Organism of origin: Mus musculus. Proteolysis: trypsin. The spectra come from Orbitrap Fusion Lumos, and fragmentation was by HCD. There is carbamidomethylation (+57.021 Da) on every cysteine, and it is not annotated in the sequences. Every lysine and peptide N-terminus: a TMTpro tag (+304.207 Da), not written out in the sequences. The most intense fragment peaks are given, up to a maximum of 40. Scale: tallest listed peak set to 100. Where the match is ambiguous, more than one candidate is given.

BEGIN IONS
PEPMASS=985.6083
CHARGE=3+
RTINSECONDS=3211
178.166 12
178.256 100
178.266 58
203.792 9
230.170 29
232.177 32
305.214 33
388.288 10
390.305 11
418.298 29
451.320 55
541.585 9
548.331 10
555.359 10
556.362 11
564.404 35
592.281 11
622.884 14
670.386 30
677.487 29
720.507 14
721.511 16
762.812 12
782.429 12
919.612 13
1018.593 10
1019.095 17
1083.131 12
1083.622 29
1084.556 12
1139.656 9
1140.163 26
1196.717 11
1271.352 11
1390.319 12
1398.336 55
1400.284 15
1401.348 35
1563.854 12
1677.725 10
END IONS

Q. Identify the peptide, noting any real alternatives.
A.
1. LHDKTGVEKDEIILK [99%]

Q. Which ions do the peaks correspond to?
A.
- 451.320: y1
- 564.404: y2
- 305.214: whole tag
- 670.386: b3
- 418.298: b1
- 677.487: y3
- 1019.095: b10 2+ 13C
- 919.612: y5
- 1083.131: b11 2+
- 390.305: a1
- 1018.593: b10 2+
- 555.359: b2
- 1139.656: b12 2+

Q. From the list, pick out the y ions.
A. y1, y2, y3 and y5.

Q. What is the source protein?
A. Titin (Ttn, A2ASS6), residues 13458 to 13472.